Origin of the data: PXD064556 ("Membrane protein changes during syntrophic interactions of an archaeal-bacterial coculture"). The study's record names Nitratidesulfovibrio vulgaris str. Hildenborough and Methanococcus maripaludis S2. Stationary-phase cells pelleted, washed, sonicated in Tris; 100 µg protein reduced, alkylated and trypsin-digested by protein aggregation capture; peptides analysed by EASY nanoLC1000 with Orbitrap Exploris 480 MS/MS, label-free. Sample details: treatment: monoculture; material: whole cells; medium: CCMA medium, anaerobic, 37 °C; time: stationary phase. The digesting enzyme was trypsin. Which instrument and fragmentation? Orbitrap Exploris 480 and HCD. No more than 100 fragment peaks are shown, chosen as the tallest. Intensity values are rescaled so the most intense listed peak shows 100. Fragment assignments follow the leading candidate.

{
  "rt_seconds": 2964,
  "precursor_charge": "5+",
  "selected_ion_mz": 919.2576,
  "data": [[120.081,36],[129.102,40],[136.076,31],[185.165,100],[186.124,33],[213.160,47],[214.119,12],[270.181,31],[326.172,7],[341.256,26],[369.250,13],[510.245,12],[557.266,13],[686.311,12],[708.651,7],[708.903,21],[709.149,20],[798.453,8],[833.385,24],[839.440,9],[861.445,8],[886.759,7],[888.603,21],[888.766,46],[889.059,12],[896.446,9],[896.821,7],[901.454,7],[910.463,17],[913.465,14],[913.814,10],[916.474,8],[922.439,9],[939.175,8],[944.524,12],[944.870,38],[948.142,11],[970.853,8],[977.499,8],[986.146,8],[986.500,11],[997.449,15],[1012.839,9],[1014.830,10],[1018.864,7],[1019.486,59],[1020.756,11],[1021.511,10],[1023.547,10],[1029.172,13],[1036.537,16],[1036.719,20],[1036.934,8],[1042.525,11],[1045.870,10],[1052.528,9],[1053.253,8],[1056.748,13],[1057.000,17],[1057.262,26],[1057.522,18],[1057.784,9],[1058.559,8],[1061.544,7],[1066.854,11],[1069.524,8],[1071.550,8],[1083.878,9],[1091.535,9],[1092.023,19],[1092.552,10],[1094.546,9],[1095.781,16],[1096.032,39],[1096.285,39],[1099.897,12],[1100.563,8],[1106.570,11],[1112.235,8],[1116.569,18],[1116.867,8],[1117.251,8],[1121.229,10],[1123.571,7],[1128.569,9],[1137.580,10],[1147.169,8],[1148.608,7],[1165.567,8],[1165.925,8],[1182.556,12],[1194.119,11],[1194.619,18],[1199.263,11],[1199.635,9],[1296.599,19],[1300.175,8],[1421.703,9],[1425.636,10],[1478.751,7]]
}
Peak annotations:
* 557.266 = y5
* 686.311 = y6
* 833.385 = y7
* 1019.486 = y9
* 510.245 = y9++
* 1182.556 = y10
* 1296.599 = y11
* 1425.636 = y12
* 997.449 = y17++
* 213.160 = b2
* 270.181 = b3
* 369.250 = b4
* 1300.175 = b23++
* 1018.864 = b27+++
* 1137.580 = b30+++
* 129.102 = y1-H2O
* 185.165 = a2
* 341.256 = a4
* 326.172 = int. IDP
* 120.081 = imm. F
* 136.076 = imm. Y
Putative IDs: {"IVGVFGNNDGEKTLLKEWLKEIDPDNELENYVSFETDGHK": "very likely, 90%"}
Mods: none
Theoretical neutral mass: 4591.2395 Da
Mass error: +2.6 ppm
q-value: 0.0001
Protein: Phosphoesterase (MMP0393, Q6M078)
Taxon: Methanococcus maripaludis
Neutral mass: 4591.252 Da
Order taken from the database: I1-V2, F5-D23, P24-E27, V32-S33, T36-K40